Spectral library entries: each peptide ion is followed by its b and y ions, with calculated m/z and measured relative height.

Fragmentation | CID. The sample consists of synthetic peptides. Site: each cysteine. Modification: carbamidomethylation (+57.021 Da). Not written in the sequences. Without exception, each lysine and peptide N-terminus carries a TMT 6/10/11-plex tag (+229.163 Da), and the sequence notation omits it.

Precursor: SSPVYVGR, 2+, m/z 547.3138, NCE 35
- 763.419 [100] (b(5))
- 600.355 [91] (b(4))
- 690.393 [62] (y(6))
- 862.487 [58] (b(6))
- 919.509 [53] (b(7))
- 777.425 [42] (y(7))
- 404.234 [38] (b(2))
- 317.202 [26] (b(1))
- 175.119 [22] (y(1))
- 494.272 [18] (y(4))
- 331.209 [14] (y(3))
- 232.140 [7] (y(2))
- 501.287 [5] (b(3))
- 345.700 [4] (y(6)^2+)
- 593.341 [4] (y(5))
- 247.640 [3] (y(4)^2+)
- 297.174 [2] (y(5)^2+)
- 389.216 [2] (y(7)^2+)

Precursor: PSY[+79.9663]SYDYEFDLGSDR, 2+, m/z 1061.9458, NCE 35
- 1022.407 [100] (b(6))
- 1101.485 [50] (y(9))
- 547.283 [45] (y(5))
- 1576.608 [40] (b(10))
- 809.379 [15] (y(7))
- 1314.513 [15] (b(8))
- 1185.470 [9] (b(7))
- 907.380 [8] (b(5))
- 1948.773 [8] (b(14))
- 938.421 [7] (y(8))
- 1216.512 [7] (y(10))
- 1461.581 [7] (b(9))
- 1689.692 [6] (b(11))
- 1746.714 [6] (b(12))
- 662.310 [5] (y(6))
- 434.199 [4] (y(4))
- 855.322 [4] (y(13)^2+)
- 1379.575 [4] (y(11))
- 377.178 [3] (y(3))
- 414.255 [3] (b(2))
- 733.807 [3] (y(12)^2+)
- 744.317 [3] (b(4))
- 1466.607 [3] (y(12))
- 657.285 [2] (b(3))
- 898.838 [2] (y(14)^2+)
- 1709.637 [2] (y(13))
- 1796.669 [2] (y(14))

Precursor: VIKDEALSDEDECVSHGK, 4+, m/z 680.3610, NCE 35
- 837.454 [100] (b(11)^2+)
- 657.388 [69] (y(4))
- 433.297 [65] (y(2))
- 901.975 [62] (b(12)^2+)
- 715.419 [49] (b(9)^2+)
- 457.807 [45] (b(4)^2+)
- 614.389 [39] (b(7)^2+)
- 981.990 [36] (b(13)^2+)
- 570.356 [34] (y(3))
- 902.915 [31] (y(14)^2+)
- 838.393 [30] (y(13)^2+)
- 523.269 [29] (y(7)^2+)
- 376.276 [24] (y(1))
- 522.329 [20] (b(5)^2+)
- 557.847 [20] (b(6)^2+)
- 756.457 [20] (y(5))
- 458.747 [19] (y(6)^2+)
- 1031.524 [19] (b(14)^2+)
- 285.682 [17] (y(3)^2+)
- 1075.040 [17] (b(15)^2+)
- 329.239 [15] (b(1))
- 645.303 [15] (y(9)^2+)
- 779.940 [15] (b(10)^2+)
- 797.402 [12] (y(17)^3+)
- 746.333 [10] (y(11)^2+)
- 781.723 [10] (b(17)^3+)
- 759.707 [7] (y(16)^3+)
- 762.716 [7] (b(16)^3+)
- 378.732 [5] (y(5)^2+)
- 602.279 [5] (y(14)^3+)
- 802.875 [5] (y(12)^2+)
- 914.608 [5] (b(4))
- 916.487 [5] (y(6))
- 580.782 [4] (y(8)^2+)
- 640.621 [4] (y(15)^3+)
- 702.817 [4] (y(10)^2+)
- 400.294 [3] (b(3)^2+)
- 442.323 [3] (b(2))
- 960.428 [3] (y(15)^2+)
- 1043.650 [3] (b(5))
- 497.891 [2] (y(11)^3+)
- 535.586 [2] (y(12)^3+)
- 799.581 [2] (b(3))
- 1045.530 [2] (y(7))
- 430.538 [1] (y(9)^3+)
- 468.880 [1] (y(10)^3+)
- 1114.687 [1] (b(6))
- 1160.557 [1] (y(8))
- 1172.081 [1] (b(17)^2+)
- 1227.771 [1] (b(7))

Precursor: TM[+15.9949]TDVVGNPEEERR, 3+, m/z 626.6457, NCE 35
- 592.805 [100] (y(10)^2+)
- 694.328 [40] (b(4))
- 852.409 [20] (b(13)^2+)
- 331.220 [10] (y(2))
- 408.204 [10] (y(6)^2+)
- 793.396 [10] (b(5))
- 1063.529 [10] (b(8))

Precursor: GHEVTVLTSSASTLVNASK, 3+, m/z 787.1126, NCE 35
- 949.015 [100] (b(17)^2+)
- 856.475 [66] (b(15)^2+)
- 992.531 [62] (b(18)^2+)
- 647.364 [45] (y(11)^2+)
- 747.456 [45] (y(5))
- 648.388 [44] (y(4))
- 463.308 [32] (y(2))
- 913.497 [30] (b(16)^2+)
- 376.276 [19] (y(1))
- 806.941 [17] (b(14)^2+)
- 534.345 [14] (y(3))
- 699.875 [11] (b(12)^2+)
- 860.540 [9] (y(6))
- 750.399 [7] (b(13)^2+)
- 1048.620 [7] (y(8))
- 656.359 [6] (b(11)^2+)
- 377.208 [5] (b(5)^2+)
- 524.814 [5] (y(8)^2+)
- 754.430 [5] (y(13)^2+)
- 961.588 [5] (y(7))
- 533.808 [4] (b(8)^2+)
- 577.324 [4] (b(9)^2+)
- 852.478 [4] (b(6))
- 965.562 [4] (b(7))
- 426.742 [3] (b(6)^2+)
- 483.285 [3] (b(7)^2+)
- 620.840 [2] (b(10)^2+)
- 753.409 [2] (b(5))
- 1066.609 [2] (b(8))
- 1119.657 [2] (y(9))
- 424.251 [1] (b(2))
- 603.848 [1] (y(10)^2+)
- 652.362 [1] (b(4))
- 1153.641 [1] (b(9))
- 1240.673 [1] (b(10))
- 1311.711 [1] (b(11))